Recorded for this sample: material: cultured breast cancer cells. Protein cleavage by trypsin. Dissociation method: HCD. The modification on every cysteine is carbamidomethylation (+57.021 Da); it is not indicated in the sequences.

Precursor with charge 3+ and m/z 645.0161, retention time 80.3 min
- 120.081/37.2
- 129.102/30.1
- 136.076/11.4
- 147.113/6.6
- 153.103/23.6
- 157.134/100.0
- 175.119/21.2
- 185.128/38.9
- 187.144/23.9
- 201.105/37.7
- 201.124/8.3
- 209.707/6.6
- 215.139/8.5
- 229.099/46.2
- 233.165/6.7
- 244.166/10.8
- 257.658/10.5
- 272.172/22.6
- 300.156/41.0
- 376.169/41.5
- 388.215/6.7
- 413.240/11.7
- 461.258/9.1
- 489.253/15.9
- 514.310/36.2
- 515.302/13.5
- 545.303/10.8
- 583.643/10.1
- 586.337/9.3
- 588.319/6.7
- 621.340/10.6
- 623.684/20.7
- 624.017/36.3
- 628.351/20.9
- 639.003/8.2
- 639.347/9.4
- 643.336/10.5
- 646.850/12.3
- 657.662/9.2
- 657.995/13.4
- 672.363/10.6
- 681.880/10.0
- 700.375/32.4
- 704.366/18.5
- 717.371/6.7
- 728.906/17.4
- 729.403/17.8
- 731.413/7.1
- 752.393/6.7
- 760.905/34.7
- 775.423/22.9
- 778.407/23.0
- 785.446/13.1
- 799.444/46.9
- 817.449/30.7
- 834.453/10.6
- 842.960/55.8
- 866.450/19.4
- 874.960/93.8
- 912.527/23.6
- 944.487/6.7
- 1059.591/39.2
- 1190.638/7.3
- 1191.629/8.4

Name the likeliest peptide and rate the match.
ALDLLDRM[+15.9949]LTFNPNKR (prob. 99%)

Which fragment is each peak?
175.119: y1 | 514.310: y4 | 257.658: y4²⁺ | 628.351: y5 | 775.423: y6 | 388.215: y6²⁺ | 646.850: y10²⁺ | 704.366: y11²⁺ | 760.905: y12²⁺ | 817.449: y13²⁺ | 545.303: y13³⁺ | 874.960: y14²⁺ | 583.643: y14³⁺ | 621.340: y15³⁺ | 185.128: b2 | 300.156: b3 | 413.240: b4 | 944.487: b8 | 672.363: y11-CH4SO²⁺ | 728.906: y12-CH4SO²⁺ | 752.393: y12-NH3²⁺ | 785.446: y13-CH4SO²⁺ | 842.960: y14-CH4SO²⁺ | 866.450: y14-NH3²⁺ | 157.134: a2 | 623.684: parent-CH4SO³⁺ | 639.347: parent-NH3³⁺ | 187.144: internal LT-CO | 215.139: internal LT | 120.081: imm. F | 624.017: parent-CH4SO³⁺ iso1 | 729.403: y12-CH4SO²⁺ iso1